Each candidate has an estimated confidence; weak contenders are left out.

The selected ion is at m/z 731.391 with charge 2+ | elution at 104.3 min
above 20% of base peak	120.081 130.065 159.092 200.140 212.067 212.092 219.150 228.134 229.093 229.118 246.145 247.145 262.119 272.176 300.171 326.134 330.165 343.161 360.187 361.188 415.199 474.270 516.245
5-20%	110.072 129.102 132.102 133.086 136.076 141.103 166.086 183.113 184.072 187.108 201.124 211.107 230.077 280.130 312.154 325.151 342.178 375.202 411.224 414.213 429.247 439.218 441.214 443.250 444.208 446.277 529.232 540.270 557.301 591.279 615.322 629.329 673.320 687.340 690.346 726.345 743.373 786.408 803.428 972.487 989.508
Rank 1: VFNLTDLWINNL
Est. probability: 99%
Formula: C69H104N16O19
Theoretical neutral mass: 1460.7664 Da
Explained intensity: 70%
Bonds covered: 9 of 11
Measured neutral mass: 1460.767 Da
Specificity: one end was not made by the enzyme
Annotation:
m/z 120.08: immonium F
m/z 132.10: y1
m/z 159.09: immonium W
m/z 219.15: a2
m/z 228.13: y2-H2O
m/z 229.09: internal-NN
m/z 229.12: y2-NH3
m/z 246.15: y2
m/z 247.15: b2
m/z 262.12: internal-FN
m/z 272.18: internal-LW-CO
m/z 300.17: internal-LW
m/z 312.15: internal-LTD-H2O
m/z 330.17: internal-LTD
m/z 342.18: y3-H2O
m/z 343.16: y3-NH3
m/z 360.19: y3
m/z 361.19: b3
m/z 375.20: internal-FNL
m/z 414.21: internal-WIN
m/z 415.20: internal-DLW
m/z 443.25: internal-LTDL
m/z 444.21: internal-NLTD
m/z 446.28: a4
m/z 474.27: b4
m/z 516.25: internal-TDLW
m/z 673.32: b6-NH3
m/z 690.35: b6
m/z 786.41: b7-NH3
m/z 803.43: b7
m/z 972.49: b8-NH3
m/z 989.51: b8

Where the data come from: The sample derives from Drosophila melanogaster. Cleavage enzyme: trypsin. Setup: Q Exactive, HCD.